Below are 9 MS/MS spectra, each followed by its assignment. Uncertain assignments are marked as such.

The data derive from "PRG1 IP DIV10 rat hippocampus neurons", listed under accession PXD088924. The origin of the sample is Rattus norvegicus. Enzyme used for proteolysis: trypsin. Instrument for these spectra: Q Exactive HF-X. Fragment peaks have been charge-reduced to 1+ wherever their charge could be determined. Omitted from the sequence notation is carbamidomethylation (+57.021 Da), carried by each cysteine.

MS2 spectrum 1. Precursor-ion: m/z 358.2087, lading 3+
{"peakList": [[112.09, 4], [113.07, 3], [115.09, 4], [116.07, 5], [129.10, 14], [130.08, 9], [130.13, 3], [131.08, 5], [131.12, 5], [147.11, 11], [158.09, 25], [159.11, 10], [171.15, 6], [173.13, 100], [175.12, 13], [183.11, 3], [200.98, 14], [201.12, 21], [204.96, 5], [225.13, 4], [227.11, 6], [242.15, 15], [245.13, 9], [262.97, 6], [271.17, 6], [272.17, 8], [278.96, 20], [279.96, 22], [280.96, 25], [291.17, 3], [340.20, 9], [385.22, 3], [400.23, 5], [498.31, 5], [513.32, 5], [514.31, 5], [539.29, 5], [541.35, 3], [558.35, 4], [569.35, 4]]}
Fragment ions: no ion series assigned
Leading candidate: unknown

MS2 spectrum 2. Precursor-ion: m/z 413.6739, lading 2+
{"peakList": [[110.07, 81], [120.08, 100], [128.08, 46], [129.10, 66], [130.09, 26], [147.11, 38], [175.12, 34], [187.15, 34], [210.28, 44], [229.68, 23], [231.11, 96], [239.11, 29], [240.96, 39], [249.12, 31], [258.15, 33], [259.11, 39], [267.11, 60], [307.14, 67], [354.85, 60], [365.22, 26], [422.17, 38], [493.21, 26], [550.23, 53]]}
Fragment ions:
147.11	y1 +K
307.14	y2 +C
422.17	y3 +D
493.21	y4 +A
550.23	y5 +G
129.10	y1-H2O
130.09	y1-NH3
267.11	y5-NH3++
259.11	b2-H2O
120.08	immonium F
Leading candidate: EFGADCK (very likely)
Formula: C34H51N9O13S
Taxon: Rattus norvegicus
Residues whose order the peaks leave open: E1-F2

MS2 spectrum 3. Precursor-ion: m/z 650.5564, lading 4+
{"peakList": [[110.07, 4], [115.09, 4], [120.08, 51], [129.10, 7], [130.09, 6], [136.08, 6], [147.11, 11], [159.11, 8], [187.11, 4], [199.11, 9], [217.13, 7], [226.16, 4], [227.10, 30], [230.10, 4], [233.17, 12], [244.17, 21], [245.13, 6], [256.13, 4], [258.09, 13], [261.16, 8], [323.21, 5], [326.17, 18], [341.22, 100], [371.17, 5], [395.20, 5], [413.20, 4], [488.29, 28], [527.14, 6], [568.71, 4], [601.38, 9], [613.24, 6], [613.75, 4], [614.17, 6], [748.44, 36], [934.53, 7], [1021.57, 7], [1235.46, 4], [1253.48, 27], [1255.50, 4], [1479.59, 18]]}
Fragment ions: no ion series assigned
Leading candidate: unknown

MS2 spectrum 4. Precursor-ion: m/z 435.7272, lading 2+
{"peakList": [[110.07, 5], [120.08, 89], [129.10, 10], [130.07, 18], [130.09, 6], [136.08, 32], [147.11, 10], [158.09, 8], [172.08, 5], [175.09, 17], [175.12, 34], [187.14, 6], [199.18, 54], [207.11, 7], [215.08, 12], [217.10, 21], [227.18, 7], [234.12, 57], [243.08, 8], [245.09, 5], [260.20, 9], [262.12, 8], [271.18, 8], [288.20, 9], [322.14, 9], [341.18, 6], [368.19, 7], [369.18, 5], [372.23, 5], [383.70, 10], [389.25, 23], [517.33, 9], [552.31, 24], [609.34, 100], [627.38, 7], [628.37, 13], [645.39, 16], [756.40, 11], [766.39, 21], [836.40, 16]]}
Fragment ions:
175.12	y1 +R
288.20	y2 +L
609.34	y5 +SFS
756.40	y6 +F
262.12	b2 +NF
158.09	y1-NH3
271.18	y2-NH3
245.09	b2-NH3
234.12	a2
322.14	internal-SFS
120.08	immonium F
Leading candidate: NFSFSLR (toss-up)

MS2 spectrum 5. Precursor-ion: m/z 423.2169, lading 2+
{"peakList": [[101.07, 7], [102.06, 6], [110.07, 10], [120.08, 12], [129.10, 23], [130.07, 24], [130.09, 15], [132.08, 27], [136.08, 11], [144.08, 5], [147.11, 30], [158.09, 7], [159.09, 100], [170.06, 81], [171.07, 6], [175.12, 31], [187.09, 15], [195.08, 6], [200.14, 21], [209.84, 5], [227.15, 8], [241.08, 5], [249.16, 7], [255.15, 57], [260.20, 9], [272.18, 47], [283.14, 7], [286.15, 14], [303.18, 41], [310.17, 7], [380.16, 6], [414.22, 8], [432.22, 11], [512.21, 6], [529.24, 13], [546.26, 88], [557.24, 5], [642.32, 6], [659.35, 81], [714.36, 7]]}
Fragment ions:
175.12	y1 +R
303.18	y2 +Q
546.26	y5 +ADG
659.35	y6 +I
158.09	y1-NH3
286.15	y2-NH3
529.24	y5-NH3
642.32	y6-NH3
272.18	a2
414.22	p-H2O++
101.07	immonium Q
159.09	immonium W
Leading candidate: WIADGQR (likely)

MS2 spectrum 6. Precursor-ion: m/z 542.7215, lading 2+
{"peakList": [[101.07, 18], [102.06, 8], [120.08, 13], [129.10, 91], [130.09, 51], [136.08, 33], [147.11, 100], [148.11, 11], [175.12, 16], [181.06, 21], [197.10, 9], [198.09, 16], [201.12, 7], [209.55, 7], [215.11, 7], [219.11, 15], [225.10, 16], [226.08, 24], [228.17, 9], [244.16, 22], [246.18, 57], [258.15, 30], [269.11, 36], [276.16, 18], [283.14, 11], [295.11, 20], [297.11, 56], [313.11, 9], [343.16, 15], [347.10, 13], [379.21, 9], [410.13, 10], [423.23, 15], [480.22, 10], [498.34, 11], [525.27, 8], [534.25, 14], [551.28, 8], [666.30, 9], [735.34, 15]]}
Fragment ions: no ion series assigned
Leading candidate: unidentified

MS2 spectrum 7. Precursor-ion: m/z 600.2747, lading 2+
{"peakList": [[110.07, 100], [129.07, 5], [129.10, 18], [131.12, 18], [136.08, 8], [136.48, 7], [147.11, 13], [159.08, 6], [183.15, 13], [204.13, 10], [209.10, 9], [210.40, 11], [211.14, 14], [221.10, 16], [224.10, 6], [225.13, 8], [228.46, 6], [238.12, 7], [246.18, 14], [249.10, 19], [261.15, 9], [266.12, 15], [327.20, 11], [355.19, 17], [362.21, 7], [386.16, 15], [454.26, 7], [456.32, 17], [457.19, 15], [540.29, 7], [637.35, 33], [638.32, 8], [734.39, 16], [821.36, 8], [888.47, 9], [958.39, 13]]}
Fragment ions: no ion series assigned
Leading candidate: unidentified

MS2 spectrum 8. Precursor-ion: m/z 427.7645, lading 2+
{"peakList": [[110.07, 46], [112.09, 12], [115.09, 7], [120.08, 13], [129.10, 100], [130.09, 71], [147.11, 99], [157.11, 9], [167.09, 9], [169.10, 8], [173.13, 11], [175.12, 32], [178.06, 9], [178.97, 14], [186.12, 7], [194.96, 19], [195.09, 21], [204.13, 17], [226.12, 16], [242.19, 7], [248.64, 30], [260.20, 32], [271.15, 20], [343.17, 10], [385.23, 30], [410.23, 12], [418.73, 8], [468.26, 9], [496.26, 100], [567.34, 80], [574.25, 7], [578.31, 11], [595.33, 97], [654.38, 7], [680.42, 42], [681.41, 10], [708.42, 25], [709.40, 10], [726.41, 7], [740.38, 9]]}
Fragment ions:
147.11	y1 +K
260.20	y2 +L
271.15	b2 +RN
496.26	b4 +PQ
248.64	b4++
595.33	b5 +V
708.42	b6 +L
129.10	y1-H2O
130.09	y1-NH3
242.19	y2-H2O
567.34	a5
680.42	a6
226.12	internal-PQ
112.09	immonium R-NH3
Leading candidate: RNPQVLK (likely)

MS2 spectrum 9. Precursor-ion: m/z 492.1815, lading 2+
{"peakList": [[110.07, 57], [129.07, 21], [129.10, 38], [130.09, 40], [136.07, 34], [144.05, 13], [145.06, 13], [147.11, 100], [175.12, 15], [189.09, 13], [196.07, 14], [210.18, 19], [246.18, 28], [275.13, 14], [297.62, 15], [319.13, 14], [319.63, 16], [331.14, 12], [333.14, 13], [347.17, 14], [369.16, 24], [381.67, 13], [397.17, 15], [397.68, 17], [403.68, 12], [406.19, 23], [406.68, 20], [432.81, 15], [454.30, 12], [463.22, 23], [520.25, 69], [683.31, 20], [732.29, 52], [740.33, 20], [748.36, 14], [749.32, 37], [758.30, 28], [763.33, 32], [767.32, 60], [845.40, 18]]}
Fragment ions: no ion series assigned
Leading candidate: unknown